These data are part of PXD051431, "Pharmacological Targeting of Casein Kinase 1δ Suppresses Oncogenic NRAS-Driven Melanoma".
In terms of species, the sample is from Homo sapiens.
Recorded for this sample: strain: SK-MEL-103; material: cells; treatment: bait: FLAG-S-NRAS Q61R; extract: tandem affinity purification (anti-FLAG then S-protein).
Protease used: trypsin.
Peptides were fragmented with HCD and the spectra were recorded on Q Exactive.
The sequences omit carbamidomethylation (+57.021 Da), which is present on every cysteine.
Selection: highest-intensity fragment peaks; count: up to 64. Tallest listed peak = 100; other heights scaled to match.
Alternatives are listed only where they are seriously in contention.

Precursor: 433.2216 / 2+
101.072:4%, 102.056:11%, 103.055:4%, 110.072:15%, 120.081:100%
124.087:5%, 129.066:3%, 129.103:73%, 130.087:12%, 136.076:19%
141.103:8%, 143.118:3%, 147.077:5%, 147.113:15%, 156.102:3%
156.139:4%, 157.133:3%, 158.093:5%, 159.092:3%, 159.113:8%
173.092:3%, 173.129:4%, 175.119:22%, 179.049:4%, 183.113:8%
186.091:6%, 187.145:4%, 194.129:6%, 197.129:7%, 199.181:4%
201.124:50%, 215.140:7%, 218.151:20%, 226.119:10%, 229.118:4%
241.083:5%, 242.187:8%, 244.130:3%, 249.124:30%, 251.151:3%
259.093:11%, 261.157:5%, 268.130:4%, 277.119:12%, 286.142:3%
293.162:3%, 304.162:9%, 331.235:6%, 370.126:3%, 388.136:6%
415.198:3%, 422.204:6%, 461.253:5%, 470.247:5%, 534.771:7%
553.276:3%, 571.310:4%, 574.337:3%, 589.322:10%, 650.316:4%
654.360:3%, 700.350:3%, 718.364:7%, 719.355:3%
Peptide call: EFEELAK
How sure: 80%
Alternative assignments: FEEELAK (confidence 10%)
The peaks leave doubt about the order of one residue pair.
Fragment ions, taking the likeliest candidate:
mz,ion
147.11,y1
218.15,y2
331.24,y3
589.32,y5
277.12,b2
129.10,y1-H2O
130.09,y1-NH3
201.12,y2-NH3
571.31,y5-H2O
102.06,a1
249.12,a2
241.08,internal EE-H2O
259.09,internal EE
120.08,imm(F)